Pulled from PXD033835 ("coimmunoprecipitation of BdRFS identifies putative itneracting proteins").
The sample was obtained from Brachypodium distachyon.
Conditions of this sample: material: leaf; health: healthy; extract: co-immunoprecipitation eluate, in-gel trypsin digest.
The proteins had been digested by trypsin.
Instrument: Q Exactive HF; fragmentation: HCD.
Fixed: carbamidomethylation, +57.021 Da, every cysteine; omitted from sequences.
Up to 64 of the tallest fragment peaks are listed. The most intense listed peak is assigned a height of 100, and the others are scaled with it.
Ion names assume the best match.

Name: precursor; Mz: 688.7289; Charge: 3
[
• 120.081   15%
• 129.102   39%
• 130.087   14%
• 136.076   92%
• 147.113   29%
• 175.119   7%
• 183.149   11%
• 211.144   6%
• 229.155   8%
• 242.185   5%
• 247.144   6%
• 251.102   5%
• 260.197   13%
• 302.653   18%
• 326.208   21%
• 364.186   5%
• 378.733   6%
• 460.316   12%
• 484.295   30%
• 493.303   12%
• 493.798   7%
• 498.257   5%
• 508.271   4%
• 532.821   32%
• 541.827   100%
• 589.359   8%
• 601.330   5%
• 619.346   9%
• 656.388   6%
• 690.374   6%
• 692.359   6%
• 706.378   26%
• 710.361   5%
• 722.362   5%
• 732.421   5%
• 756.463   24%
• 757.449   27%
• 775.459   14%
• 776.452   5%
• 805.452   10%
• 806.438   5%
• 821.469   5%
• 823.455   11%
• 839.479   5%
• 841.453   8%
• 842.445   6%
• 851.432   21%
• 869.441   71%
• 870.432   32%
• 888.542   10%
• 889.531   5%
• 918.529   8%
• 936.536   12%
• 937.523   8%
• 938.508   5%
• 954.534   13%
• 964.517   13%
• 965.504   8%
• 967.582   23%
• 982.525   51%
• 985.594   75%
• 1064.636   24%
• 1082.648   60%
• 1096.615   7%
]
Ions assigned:
147.113 → y1 +K
260.197 → y2 +L
460.316 → y4 +SL
589.359 → y5 +E
775.459 → y7 +SV
888.542 → y8 +L
985.594 → y9 +P
493.303 → y9^2+
1082.648 → y10 +P
541.827 → y10^2+
619.346 → b5
706.378 → b6 +S
869.441 → b7 +Y
982.525 → b8 +L
129.102 → y1-H2O
130.087 → y1-NH3
242.185 → y2-H2O
757.449 → y7-H2O
967.582 → y9-H2O
484.295 → y9-H2O^2+
1064.636 → y10-H2O
532.821 → y10-H2O^2+
601.330 → b5-H2O
851.432 → b7-H2O
964.517 → b8-H2O
965.504 → b8-NH3
954.534 → a8
183.149 → int(LP-CO)
211.144 → int(LP)
251.102 → int(SY)
364.186 → int(LSY)
120.081 → immonium F
136.076 → immonium Y
Best candidate: KFETLSYLPPLSVESLLK - 99%
Mods: none
Molecular formula: C98H158N20O28
Share of listed intensity explained: 76%
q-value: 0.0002
Neutral mass: 2063.165 Da
Order not shown by the fragments: K1-L5, S12-V13, S15-L16